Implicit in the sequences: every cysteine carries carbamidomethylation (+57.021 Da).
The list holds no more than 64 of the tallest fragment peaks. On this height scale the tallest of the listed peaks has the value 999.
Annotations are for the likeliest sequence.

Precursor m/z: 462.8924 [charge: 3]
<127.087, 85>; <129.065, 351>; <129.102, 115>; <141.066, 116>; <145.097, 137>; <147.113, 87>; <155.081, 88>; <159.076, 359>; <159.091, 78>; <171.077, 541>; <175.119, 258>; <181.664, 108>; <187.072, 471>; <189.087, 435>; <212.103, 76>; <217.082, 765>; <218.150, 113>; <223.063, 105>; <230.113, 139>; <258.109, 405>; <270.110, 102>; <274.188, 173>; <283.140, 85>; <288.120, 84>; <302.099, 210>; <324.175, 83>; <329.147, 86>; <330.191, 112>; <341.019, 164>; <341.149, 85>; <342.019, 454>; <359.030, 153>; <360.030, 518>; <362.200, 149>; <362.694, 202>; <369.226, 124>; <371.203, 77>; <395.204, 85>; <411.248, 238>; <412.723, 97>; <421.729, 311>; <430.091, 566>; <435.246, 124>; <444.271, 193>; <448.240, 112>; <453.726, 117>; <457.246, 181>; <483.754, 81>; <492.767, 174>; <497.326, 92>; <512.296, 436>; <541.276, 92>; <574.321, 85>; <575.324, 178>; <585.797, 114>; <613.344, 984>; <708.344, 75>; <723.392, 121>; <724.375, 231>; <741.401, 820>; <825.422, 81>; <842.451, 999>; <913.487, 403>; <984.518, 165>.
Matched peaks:
175.119  y1
274.188  y2
411.248  y3
512.296  y4
613.344  y5
741.401  y6
371.203  y6++
842.451  y7
421.729  y7++
913.487  y8
457.246  y8++
984.518  y9
492.767  y9++
585.797  y11++
217.082  b2
288.120  b3
723.392  y6-H2O
724.375  y6-NH3
362.200  y6-H2O++
362.694  y6-NH3++
825.422  y7-NH3
412.723  y7-H2O++
448.240  y8-H2O++
541.276  y10-H2O++
270.110  b3-H2O
189.087  a2
159.076  internal DA-CO
187.072  internal DA
212.103  internal TQ-H2O
230.113  internal TQ
258.109  internal ADA
302.099  internal DAD
329.147  internal ADAA
Candidate peptides:
#1 TDADAATQTTHVR | 99%
Monoisotopic mass: 1385.6535 Da
Share of listed intensity explained: 64%
Bonds covered: 11 of 12
Order not fixed by the main ion series: T1-D2

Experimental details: Taxon: Mycobacterium tuberculosis H37Rv. The protein sample was treated with trypsin for digestion. Run on Orbitrap Eclipse.